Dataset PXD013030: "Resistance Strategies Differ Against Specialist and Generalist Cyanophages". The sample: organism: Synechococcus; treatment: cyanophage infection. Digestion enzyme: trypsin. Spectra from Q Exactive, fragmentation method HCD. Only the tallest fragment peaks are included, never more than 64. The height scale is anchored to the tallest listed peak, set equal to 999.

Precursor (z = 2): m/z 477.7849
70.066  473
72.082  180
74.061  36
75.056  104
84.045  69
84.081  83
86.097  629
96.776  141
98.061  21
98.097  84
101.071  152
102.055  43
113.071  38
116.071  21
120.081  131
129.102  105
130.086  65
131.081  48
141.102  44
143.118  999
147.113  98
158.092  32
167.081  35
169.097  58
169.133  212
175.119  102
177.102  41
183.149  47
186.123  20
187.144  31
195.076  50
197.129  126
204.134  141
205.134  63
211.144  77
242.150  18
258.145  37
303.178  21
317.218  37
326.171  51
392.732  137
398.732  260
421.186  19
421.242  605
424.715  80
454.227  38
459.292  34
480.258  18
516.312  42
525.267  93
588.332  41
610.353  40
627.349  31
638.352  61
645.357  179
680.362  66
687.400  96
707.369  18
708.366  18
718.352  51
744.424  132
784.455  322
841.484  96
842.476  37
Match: unassigned